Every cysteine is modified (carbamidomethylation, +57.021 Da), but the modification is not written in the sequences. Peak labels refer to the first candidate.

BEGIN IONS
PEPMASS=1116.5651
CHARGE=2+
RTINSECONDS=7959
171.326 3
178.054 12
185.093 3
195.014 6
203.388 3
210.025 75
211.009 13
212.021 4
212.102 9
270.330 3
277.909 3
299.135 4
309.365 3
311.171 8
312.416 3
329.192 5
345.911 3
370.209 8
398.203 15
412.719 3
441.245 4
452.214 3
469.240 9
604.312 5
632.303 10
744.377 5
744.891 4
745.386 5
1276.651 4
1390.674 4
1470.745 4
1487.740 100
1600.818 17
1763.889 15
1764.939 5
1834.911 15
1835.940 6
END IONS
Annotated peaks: [(329.192, "y3"), (1276.651, "y11"), (1390.674, "y13"), (1487.740, "y14"), (744.377, "y14 2+"), (1600.818, "y15"), (1763.889, "y16"), (1834.911, "y17"), (185.093, "b2"), (299.135, "b3"), (398.203, "b4"), (469.240, "b5"), (632.303, "b6"), (745.386, "b7"), (452.214, "b5-NH3"), (370.209, "a4"), (441.245, "a5"), (604.312, "a6"), (212.102, "PN internal"), (311.171, "PNV internal")]
Candidate: SPNVAYLPGGQSMLFNLNPGR
Confidence in the match: probable, 90%
Close rivals: none
Mods: none
Elemental formula: C99H154N28O29S
Precursor mass error: -0.0 ppm
Share of listed intensity explained: 62%
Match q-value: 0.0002
Neutral mass: 2231.116 Da

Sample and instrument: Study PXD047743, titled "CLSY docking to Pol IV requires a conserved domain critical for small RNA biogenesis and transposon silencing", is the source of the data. The sample analysed here came from Arabidopsis thaliana. Conditions of this sample: material: flowers, immunoprecipitated. The proteins were cleaved with trypsin. Run on Q Exactive.